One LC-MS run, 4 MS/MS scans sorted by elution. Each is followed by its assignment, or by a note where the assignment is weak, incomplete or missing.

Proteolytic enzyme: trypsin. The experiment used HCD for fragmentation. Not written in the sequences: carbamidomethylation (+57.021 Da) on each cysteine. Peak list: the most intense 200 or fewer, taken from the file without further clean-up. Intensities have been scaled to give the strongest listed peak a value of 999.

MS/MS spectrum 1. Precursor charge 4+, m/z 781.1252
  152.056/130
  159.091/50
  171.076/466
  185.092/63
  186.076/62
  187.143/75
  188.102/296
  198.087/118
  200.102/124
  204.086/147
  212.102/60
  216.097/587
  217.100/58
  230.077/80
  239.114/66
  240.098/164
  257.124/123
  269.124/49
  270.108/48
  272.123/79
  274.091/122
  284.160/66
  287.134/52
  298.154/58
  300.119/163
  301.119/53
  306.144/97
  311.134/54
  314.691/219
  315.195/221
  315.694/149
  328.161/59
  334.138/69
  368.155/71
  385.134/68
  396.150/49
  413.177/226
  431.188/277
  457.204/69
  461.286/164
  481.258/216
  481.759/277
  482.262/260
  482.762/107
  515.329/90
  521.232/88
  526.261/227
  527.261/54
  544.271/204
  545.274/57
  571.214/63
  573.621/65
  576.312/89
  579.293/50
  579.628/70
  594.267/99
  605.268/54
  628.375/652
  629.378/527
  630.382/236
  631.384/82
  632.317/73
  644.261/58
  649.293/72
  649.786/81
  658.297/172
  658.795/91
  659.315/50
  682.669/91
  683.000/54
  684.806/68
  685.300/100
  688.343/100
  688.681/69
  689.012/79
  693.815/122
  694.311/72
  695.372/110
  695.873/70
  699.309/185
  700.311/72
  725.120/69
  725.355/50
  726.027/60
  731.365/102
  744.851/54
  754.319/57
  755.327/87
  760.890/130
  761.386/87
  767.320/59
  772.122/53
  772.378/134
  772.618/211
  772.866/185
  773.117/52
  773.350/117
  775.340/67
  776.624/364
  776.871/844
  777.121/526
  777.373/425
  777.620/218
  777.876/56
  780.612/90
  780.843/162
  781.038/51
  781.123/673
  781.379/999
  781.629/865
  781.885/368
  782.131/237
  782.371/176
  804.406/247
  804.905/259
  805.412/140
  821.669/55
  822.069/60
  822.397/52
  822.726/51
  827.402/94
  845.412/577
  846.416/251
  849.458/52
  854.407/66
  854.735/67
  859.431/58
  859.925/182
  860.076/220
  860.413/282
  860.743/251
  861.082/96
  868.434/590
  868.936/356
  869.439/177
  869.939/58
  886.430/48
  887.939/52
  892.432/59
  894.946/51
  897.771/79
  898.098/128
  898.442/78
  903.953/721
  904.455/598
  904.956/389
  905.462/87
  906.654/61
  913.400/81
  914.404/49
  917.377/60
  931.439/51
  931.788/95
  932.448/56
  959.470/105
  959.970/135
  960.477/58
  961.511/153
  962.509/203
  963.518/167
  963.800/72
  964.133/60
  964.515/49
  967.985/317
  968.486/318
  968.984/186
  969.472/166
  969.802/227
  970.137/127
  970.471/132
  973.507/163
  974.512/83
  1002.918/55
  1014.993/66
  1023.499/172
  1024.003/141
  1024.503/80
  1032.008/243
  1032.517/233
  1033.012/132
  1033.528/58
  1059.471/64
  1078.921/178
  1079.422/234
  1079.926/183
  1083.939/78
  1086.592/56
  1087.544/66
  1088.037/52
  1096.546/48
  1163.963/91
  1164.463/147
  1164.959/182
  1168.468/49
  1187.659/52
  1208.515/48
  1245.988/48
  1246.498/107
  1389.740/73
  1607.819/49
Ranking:
1. NTNTINN(deam)GTQQQAQSMTTTIKPGDDWKK	90%
2. NTNTIN(deam)NGTQQQAQSMTTTIKPGDDWKK	10%
Calculated mass: 3120.4782 Da
Fragment ions (top candidate):
| m/z | ion |
|---|---|
| 461.286 | y3 |
| 576.312 | y4 |
| 845.412 | y7 |
| 973.507 | y8 |
| 1086.592 | y9 |
| 1389.740 | y12 |
| 695.372 | y12^2+ |
| 760.890 | y13^2+ |
| 1607.819 | y14 |
| 804.406 | y14^2+ |
| 868.434 | y15^2+ |
| 579.293 | y15^3+ |
| 903.953 | y16^2+ |
| 967.985 | y17^2+ |
| 1032.008 | y18^2+ |
| 688.343 | y18^3+ |
| 822.069 | y22^3+ |
| 860.076 | y23^3+ |
| 897.771 | y24^3+ |
| 969.472 | y26^3+ |
| 216.097 | b2 |
| 431.188 | b4 |
| 544.271 | b5 |
| 1059.471 | b10 |
| 827.402 | y7-H2O |
| 859.431 | y15-H2O^2+ |
| 859.925 | y15-NH3^2+ |
| 894.946 | y16-H2O^2+ |
| 959.470 | y17-NH3^2+ |
| 1023.499 | y18-NH3^2+ |
| 198.087 | b2-H2O |
| 413.177 | b4-H2O |
| 526.261 | b5-H2O |
| 755.327 | b7-H2O |
| 913.400 | b9-H2O |
| 188.102 | a2 |
| 776.624 | precursor-H2O^4+ |
| 776.871 | precursor-NH3^4+ |
| 781.123 | precursor^4+ |
| 200.102 | internal-QA |
| 230.077 | internal-NN(deam) |
| 257.124 | internal-QQ |
| 269.124 | internal-GTQ-H2O |
| 270.108 | internal-PGD |
| 287.134 | internal-GTQ |
| 328.161 | internal-QQA |
| 385.134 | internal-PGDD |
| 571.214 | internal-PGDDW |
| 699.309 | internal-PGDDWK |
| 159.091 | Imm-W |
| 217.100 | b2 M+1 |
| 527.261 | b5-H2O M+1 |
| 545.274 | b5 M+1 |
| 579.628 | y15^3+ M+1 |
| 688.681 | y18^3+ M+1 |
| 689.012 | y18^3+ M+2 |
| 695.873 | y12^2+ M+1 |
| 700.311 | internal-PGDDWK M+1 |
| 761.386 | y13^2+ M+1 |
| 777.121 | precursor-NH3^4+ M+1 |
| 777.373 | precursor-NH3^4+ M+2 |
| 777.620 | precursor-NH3^4+ M+3 |
| 781.379 | precursor^4+ M+1 |
| 781.629 | precursor^4+ M+2 |
| 781.885 | precursor^4+ M+3 |
| 804.905 | y14^2+ M+1 |
| 805.412 | y14^2+ M+2 |
| 822.397 | y22^3+ M+1 |
| 822.726 | y22^3+ M+2 |
| 846.416 | y7 M+1 |
| 860.413 | y23^3+ M+1 |
| 860.743 | y23^3+ M+2 |
| 861.082 | y23^3+ M+3 |
| 868.936 | y15^2+ M+1 |
| 869.439 | y15^2+ M+2 |
| 869.939 | y15^2+ M+3 |
| 898.098 | y24^3+ M+1 |
| 904.455 | y16^2+ M+1 |
| 904.956 | y16^2+ M+2 |
| 905.462 | y16^2+ M+3 |
| 914.404 | b9-H2O M+1 |
| 959.970 | y17-NH3^2+ M+1 |
| 960.477 | y17-NH3^2+ M+2 |
| 968.486 | y17^2+ M+1 |
| 968.984 | y17^2+ M+2 |
| 969.802 | y26^3+ M+1 |
| 970.137 | y26^3+ M+2 |
| 970.471 | y26^3+ M+3 |
| 974.512 | y8 M+1 |
| 1024.003 | y18-NH3^2+ M+1 |
| 1024.503 | y18-NH3^2+ M+2 |
| 1032.517 | y18^2+ M+1 |
| 1033.012 | y18^2+ M+2 |

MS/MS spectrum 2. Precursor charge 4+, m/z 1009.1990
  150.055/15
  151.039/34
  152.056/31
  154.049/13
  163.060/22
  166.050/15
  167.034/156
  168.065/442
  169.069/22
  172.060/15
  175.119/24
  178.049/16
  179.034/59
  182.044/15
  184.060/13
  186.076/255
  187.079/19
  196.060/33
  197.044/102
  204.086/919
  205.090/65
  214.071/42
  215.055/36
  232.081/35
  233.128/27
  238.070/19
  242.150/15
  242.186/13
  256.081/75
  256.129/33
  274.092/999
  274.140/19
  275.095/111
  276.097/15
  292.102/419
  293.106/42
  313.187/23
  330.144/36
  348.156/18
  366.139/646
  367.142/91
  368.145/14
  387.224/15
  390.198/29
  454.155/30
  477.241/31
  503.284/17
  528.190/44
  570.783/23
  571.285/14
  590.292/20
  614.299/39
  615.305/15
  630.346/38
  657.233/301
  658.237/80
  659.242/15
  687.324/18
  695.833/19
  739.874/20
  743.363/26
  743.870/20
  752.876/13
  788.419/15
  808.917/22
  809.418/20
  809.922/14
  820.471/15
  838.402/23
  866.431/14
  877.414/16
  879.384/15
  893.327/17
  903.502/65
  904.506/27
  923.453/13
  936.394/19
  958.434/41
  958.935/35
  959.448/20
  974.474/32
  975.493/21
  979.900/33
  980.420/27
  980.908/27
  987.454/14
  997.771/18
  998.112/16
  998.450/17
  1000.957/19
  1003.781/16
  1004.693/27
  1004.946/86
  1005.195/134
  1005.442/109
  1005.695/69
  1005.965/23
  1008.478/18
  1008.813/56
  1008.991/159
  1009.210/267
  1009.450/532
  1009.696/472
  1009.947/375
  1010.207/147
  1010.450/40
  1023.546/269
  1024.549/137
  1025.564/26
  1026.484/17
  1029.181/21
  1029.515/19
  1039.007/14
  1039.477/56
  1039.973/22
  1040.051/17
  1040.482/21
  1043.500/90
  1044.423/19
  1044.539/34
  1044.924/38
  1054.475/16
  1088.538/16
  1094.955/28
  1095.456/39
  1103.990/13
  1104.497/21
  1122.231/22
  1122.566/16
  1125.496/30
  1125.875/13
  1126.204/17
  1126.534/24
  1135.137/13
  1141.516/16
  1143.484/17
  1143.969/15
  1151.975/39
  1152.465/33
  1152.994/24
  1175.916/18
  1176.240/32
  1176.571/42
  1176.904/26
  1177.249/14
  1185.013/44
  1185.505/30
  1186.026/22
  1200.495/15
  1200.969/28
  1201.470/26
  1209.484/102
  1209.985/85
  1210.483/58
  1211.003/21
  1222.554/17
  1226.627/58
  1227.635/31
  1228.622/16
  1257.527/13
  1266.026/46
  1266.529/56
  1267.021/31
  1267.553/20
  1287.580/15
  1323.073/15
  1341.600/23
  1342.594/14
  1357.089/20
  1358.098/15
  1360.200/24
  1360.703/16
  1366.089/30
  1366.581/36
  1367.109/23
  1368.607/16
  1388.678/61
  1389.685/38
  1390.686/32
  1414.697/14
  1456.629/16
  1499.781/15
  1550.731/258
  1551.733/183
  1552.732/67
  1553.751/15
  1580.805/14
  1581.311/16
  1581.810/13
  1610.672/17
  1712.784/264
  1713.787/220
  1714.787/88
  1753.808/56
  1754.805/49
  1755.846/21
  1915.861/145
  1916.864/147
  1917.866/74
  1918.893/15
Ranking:
1. SSVLKDPDSNPYSLLDNTESDQTADTDASESHHSTNR	90%
Calculated mass: 4032.7693 Da
Fragment ions:
| m/z | ion |
|---|---|
| 175.119 | y1 |
| 477.241 | y4 |
| 614.299 | y5 |
| 838.402 | y7 |
| 1054.475 | y9 |
| 1125.496 | y10 |
| 1341.600 | y12 |
| 1456.629 | y13 |
| 936.394 | y17^2+ |
| 979.900 | y18^2+ |
| 1044.423 | y19^2+ |
| 1094.955 | y20^2+ |
| 1151.975 | y21^2+ |
| 1209.484 | y22^2+ |
| 1266.026 | y23^2+ |
| 1366.089 | y25^2+ |
| 997.771 | y27^3+ |
| 274.140 | b3 |
| 387.224 | b4 |
| 630.346 | b6 |
| 1043.500 | b10 |
| 570.783 | b11^2+ |
| 695.833 | b13^2+ |
| 808.917 | b15^2+ |
| 866.431 | b16^2+ |
| 923.453 | b17^2+ |
| 1610.672 | y15-H2O |
| 1200.495 | y22-H2O^2+ |
| 1200.969 | y22-NH3^2+ |
| 1257.527 | y23-NH3^2+ |
| 1357.089 | y25-H2O^2+ |
| 256.129 | b3-H2O |
| 1026.484 | b10-NH3 |
| 687.324 | b13-NH3^2+ |
| 743.363 | b14-H2O^2+ |
| 1004.693 | precursor-H2O^4+ |
| 1004.946 | precursor-NH3^4+ |
| 571.285 | b11^2+ M+1 |
| 615.305 | y5 M+1 |
| 743.870 | b14-H2O^2+ M+1 |
| 809.418 | b15^2+ M+1 |
| 809.922 | b15^2+ M+2 |
| 998.112 | y27^3+ M+1 |
| 998.450 | y27^3+ M+2 |
| 1005.195 | precursor-NH3^4+ M+1 |
| 1005.442 | precursor-NH3^4+ M+2 |
| 1005.695 | precursor-NH3^4+ M+3 |
| 1044.924 | y19^2+ M+1 |
| 1095.456 | y20^2+ M+1 |
| 1201.470 | y22-NH3^2+ M+1 |
| 1209.985 | y22^2+ M+1 |
| 1210.483 | y22^2+ M+2 |
| 1266.529 | y23^2+ M+1 |
| 1267.021 | y23^2+ M+2 |
| 1342.594 | y12 M+1 |
| 1366.581 | y25^2+ M+1 |

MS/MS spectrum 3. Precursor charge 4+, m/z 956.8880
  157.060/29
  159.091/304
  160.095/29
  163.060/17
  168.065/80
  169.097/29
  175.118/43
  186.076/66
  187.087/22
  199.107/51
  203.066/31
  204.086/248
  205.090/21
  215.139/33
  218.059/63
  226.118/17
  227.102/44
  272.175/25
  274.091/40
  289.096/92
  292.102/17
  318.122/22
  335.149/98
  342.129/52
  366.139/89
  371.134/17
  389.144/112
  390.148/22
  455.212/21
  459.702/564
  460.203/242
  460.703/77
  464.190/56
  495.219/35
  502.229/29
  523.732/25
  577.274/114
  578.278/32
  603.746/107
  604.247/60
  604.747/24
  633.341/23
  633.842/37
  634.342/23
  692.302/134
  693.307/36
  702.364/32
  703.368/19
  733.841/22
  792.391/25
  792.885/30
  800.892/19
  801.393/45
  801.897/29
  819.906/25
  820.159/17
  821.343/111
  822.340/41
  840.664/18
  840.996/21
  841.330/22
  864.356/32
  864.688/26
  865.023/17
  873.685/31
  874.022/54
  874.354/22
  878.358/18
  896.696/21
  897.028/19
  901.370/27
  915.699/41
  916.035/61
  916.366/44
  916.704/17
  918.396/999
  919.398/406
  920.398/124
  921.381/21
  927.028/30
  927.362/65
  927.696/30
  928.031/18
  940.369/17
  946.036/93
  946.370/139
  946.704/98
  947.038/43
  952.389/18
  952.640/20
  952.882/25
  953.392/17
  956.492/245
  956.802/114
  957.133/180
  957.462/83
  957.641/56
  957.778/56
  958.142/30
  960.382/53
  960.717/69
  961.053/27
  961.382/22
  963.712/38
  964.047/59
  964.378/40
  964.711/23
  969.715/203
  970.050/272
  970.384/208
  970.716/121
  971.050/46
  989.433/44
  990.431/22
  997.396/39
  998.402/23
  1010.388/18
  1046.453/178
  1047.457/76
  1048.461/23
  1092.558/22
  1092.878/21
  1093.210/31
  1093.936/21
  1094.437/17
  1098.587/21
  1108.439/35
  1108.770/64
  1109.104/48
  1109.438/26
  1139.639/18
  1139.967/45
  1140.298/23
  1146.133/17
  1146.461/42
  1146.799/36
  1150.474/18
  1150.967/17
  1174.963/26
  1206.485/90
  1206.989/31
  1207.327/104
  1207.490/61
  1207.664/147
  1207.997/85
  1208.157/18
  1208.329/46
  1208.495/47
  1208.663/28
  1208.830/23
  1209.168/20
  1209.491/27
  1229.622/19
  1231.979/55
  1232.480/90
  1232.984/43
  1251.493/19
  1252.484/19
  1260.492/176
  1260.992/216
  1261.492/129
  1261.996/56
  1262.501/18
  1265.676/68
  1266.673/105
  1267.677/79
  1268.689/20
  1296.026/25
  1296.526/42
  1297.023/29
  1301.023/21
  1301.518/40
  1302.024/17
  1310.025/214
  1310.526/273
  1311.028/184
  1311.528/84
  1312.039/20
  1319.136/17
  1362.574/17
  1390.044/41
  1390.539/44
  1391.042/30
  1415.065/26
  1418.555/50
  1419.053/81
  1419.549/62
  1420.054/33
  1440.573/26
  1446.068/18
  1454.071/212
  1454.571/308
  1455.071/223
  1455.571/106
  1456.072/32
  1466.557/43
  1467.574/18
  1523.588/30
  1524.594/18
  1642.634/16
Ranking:
1. SDWINEDHPSSGSDDGDRETFDGVCGAPEDIECR	90%
Calculated mass: 3823.5235 Da
Fragment ions:
| m/z | ion |
|---|---|
| 175.118 | y1 |
| 335.149 | y2 |
| 464.190 | y3 |
| 577.274 | y4 |
| 692.302 | y5 |
| 821.343 | y6 |
| 918.396 | y7 |
| 459.702 | y7^2+ |
| 989.433 | y8 |
| 495.219 | y8^2+ |
| 1046.453 | y9 |
| 523.732 | y9^2+ |
| 1206.485 | y10 |
| 603.746 | y10^2+ |
| 1362.574 | y12 |
| 1108.439 | y30^3+ |
| 1146.133 | y31^3+ |
| 203.066 | b2 |
| 389.144 | b3 |
| 502.229 | b4 |
| 997.396 | b8 |
| 1642.634 | b15 |
| 1231.979 | b22^2+ |
| 1260.492 | b23^2+ |
| 840.664 | b23^3+ |
| 1310.025 | b24^2+ |
| 873.685 | b24^3+ |
| 1390.044 | b25^2+ |
| 927.028 | b25^3+ |
| 1418.555 | b26^2+ |
| 946.036 | b26^3+ |
| 1454.071 | b27^2+ |
| 969.715 | b27^3+ |
| 318.122 | y2-NH3 |
| 901.370 | y7-NH3 |
| 371.134 | b3-H2O |
| 1251.493 | b11-NH3 |
| 1301.023 | b24-H2O^2+ |
| 1301.518 | b24-NH3^2+ |
| 952.389 | precursor-H2O^4+ |
| 169.097 | internal-AP |
| 199.107 | internal-PE-CO |
| 218.059 | internal-CG |
| 226.118 | internal-GAP |
| 227.102 | internal-PE |
| 289.096 | internal-CGA |
| 342.129 | internal-PED |
| 455.212 | internal-PEDI |
| 159.091 | Imm-W |
| 160.095 | Imm-W M+1 |
| 390.148 | b3 M+1 |
| 460.203 | y7^2+ M+1 |
| 460.703 | y7^2+ M+2 |
| 578.278 | y4 M+1 |
| 604.247 | y10^2+ M+1 |
| 604.747 | y10^2+ M+2 |
| 693.307 | y5 M+1 |
| 822.340 | y6 M+1 |
| 840.996 | b23^3+ M+1 |
| 841.330 | b23^3+ M+2 |
| 874.022 | b24^3+ M+1 |
| 874.354 | b24^3+ M+2 |
| 919.398 | y7 M+1 |
| 920.398 | y7 M+2 |
| 927.362 | b25^3+ M+1 |
| 927.696 | b25^3+ M+2 |
| 928.031 | b25^3+ M+3 |
| 946.370 | b26^3+ M+1 |
| 946.704 | b26^3+ M+2 |
| 947.038 | b26^3+ M+3 |
| 952.640 | precursor-H2O^4+ M+1 |
| 970.050 | b27^3+ M+1 |
| 970.384 | b27^3+ M+2 |
| 970.716 | b27^3+ M+3 |
| 990.431 | y8 M+1 |
| 998.402 | b8 M+1 |
| 1047.457 | y9 M+1 |
| 1048.461 | y9 M+2 |
| 1108.770 | y30^3+ M+1 |
| 1109.104 | y30^3+ M+2 |
| 1109.438 | y30^3+ M+3 |
| 1146.461 | y31^3+ M+1 |
| 1146.799 | y31^3+ M+2 |
| 1207.490 | y10 M+1 |
| 1232.480 | b22^2+ M+1 |
| 1232.984 | b22^2+ M+2 |
| 1260.992 | b23^2+ M+1 |
| 1261.492 | b23^2+ M+2 |
| 1261.996 | b23^2+ M+3 |
| 1302.024 | b24-NH3^2+ M+1 |
| 1310.526 | b24^2+ M+1 |
| 1311.028 | b24^2+ M+2 |
| 1311.528 | b24^2+ M+3 |
| 1390.539 | b25^2+ M+1 |
| 1391.042 | b25^2+ M+2 |
| 1419.053 | b26^2+ M+1 |
| 1419.549 | b26^2+ M+2 |
| 1420.054 | b26^2+ M+3 |
| 1454.571 | b27^2+ M+1 |
| 1455.071 | b27^2+ M+2 |
| 1455.571 | b27^2+ M+3 |

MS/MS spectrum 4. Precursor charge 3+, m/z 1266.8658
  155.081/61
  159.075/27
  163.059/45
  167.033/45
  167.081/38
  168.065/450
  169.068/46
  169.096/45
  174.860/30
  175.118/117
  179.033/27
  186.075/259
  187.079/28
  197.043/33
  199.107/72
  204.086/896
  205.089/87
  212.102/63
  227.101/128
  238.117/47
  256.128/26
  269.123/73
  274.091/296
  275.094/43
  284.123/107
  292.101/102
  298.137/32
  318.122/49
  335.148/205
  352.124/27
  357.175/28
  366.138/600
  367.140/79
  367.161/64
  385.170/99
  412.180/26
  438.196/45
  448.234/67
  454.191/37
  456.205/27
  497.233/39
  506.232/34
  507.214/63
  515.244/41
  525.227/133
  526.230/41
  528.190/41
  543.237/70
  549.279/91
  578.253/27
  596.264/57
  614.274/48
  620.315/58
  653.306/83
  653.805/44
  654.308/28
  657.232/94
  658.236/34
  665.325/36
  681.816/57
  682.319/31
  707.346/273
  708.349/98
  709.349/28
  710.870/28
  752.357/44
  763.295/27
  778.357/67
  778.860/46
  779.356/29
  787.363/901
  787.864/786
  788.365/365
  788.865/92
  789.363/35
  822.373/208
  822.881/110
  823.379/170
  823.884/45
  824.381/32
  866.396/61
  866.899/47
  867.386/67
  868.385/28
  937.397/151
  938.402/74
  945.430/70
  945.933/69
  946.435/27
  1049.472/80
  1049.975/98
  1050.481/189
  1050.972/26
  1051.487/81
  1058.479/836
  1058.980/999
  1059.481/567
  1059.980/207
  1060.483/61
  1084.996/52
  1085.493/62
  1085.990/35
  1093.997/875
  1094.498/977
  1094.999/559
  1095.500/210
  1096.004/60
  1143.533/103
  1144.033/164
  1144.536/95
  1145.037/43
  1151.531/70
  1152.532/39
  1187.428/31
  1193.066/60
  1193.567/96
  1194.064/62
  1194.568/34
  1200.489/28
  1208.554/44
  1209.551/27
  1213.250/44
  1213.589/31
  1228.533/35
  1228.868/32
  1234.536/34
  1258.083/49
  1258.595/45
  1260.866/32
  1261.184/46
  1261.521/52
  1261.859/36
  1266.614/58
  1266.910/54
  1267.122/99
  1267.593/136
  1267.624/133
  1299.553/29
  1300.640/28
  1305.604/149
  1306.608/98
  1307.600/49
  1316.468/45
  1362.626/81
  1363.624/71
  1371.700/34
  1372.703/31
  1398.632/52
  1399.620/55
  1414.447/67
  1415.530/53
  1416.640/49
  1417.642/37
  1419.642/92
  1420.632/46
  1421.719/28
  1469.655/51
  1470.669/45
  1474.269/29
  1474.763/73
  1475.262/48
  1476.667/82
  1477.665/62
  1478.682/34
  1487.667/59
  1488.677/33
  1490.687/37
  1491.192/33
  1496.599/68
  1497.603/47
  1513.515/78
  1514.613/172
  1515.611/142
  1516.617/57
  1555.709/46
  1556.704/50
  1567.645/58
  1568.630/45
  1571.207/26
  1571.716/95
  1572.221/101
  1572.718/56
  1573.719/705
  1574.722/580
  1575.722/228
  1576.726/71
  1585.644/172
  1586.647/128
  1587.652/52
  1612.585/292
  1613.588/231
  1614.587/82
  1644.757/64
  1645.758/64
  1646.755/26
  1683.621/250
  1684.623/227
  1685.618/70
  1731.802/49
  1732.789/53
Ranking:
1. LAS(ph)PS(ph)GSTSS(ph)GLEVVAPEGTSAPGGGPGTLDDSATICR	25%
2. LAS(ph)PS(ph)GSTS(ph)SGLEVVAPEGTSAPGGGPGTLDDSATICR	20%
3. LAS(ph)PSGS(ph)TS(ph)SGLEVVAPEGTSAPGGGPGTLDDSATICR	15%
4. LAS(ph)PSGSTS(ph)S(ph)GLEVVAPEGTSAPGGGPGTLDDSATICR	5%
Fragment ions (top candidate):
| m/z | ion |
|---|---|
| 175.118 | y1 |
| 335.148 | y2 |
| 448.234 | y3 |
| 549.279 | y4 |
| 620.315 | y5 |
| 707.346 | y6 |
| 822.373 | y7 |
| 937.397 | y8 |
| 1050.481 | y9 |
| 1151.531 | y10 |
| 1208.554 | y11 |
| 1305.604 | y12 |
| 653.306 | y12^2+ |
| 1362.626 | y13 |
| 681.816 | y13^2+ |
| 1419.642 | y14 |
| 1476.667 | y15 |
| 1573.719 | y16 |
| 787.363 | y16^2+ |
| 1644.757 | y17 |
| 1731.802 | y18 |
| 866.396 | y18^2+ |
| 945.430 | y20^2+ |
| 1058.479 | y22^2+ |
| 1093.997 | y23^2+ |
| 1143.533 | y24^2+ |
| 1193.066 | y25^2+ |
| 1469.655 | y30^2+ |
| 352.124 | b3 |
| 1414.447 | b13 |
| 1513.515 | b14 |
| 1612.585 | b15 |
| 1683.621 | b16 |
| 318.122 | y2-NH3 |
| 596.264 | y11-NH3^2+ |
| 1555.709 | y16-H2O |
| 1556.704 | y16-NH3 |
| 778.357 | y16-H2O^2+ |
| 1049.472 | y22-H2O^2+ |
| 1084.996 | y23-H2O^2+ |
| 763.295 | b8-H3PO4 |
| 1187.428 | b12-H3PO4 |
| 1316.468 | b13-H3PO4 |
| 1415.530 | b14-H3PO4 |
| 1514.613 | b15-H3PO4 |
| 1585.644 | b16-H3PO4 |
| 1260.866 | precursor-H2O^3+ |
| 1261.184 | precursor-NH3^3+ |
| 155.081 | internal-PG |
| 159.075 | internal-GT |
| 169.096 | internal-AP |
| 199.107 | internal-PE-CO |
| 212.102 | internal-PGG |
| 227.101 | internal-PE |
| 238.117 | internal-SAP-H2O |
| 256.128 | internal-SAP |
| 269.123 | internal-PGGG |
| 284.123 | internal-PEG |
| 298.137 | internal-APE |
| 357.175 | internal-TSAP |
| 385.170 | internal-PEGT |
| 543.237 | internal-PEGTSA |
| 653.805 | y12^2+ M+1 |
| 654.308 | y12^2+ M+2 |
| 682.319 | y13^2+ M+1 |
| 708.349 | y6 M+1 |
| 709.349 | y6 M+2 |
| 778.860 | y16-H2O^2+ M+1 |
| 779.356 | y16-H2O^2+ M+2 |
| 787.864 | y16^2+ M+1 |
| 788.365 | y16^2+ M+2 |
| 788.865 | y16^2+ M+3 |
| 823.379 | y7 M+1 |
| 824.381 | y7 M+2 |
| 866.899 | y18^2+ M+1 |
| 938.402 | y8 M+1 |
| 945.933 | y20^2+ M+1 |
| 946.435 | y20^2+ M+2 |
| 1049.975 | y22-H2O^2+ M+1 |
| 1051.487 | y9 M+1 |
| 1058.980 | y22^2+ M+1 |
| 1059.481 | y22^2+ M+2 |
| 1059.980 | y22^2+ M+3 |
| 1085.493 | y23-H2O^2+ M+1 |
| 1085.990 | y23-H2O^2+ M+2 |
| 1094.498 | y23^2+ M+1 |
| 1094.999 | y23^2+ M+2 |
| 1095.500 | y23^2+ M+3 |
| 1144.033 | y24^2+ M+1 |
| 1144.536 | y24^2+ M+2 |
| 1145.037 | y24^2+ M+3 |
| 1152.532 | y10 M+1 |
| 1193.567 | y25^2+ M+1 |
| 1194.064 | y25^2+ M+2 |
| 1194.568 | y25^2+ M+3 |
| 1209.551 | y11 M+1 |
| 1261.521 | precursor-NH3^3+ M+1 |
| 1261.859 | precursor-NH3^3+ M+2 |
| 1306.608 | y12 M+1 |
| 1307.600 | y12 M+2 |
| 1363.624 | y13 M+1 |
| 1477.665 | y15 M+1 |
| 1515.611 | b15-H3PO4 M+1 |
| 1516.617 | b15-H3PO4 M+2 |
| 1574.722 | y16 M+1 |
| 1575.722 | y16 M+2 |
| 1576.726 | y16 M+3 |
| 1586.647 | b16-H3PO4 M+1 |
| 1587.652 | b16-H3PO4 M+2 |
| 1613.588 | b15 M+1 |
| 1614.587 | b15 M+2 |
| 1645.758 | y17 M+1 |
| 1646.755 | y17 M+2 |
| 1684.623 | b16 M+1 |
| 1685.618 | b16 M+2 |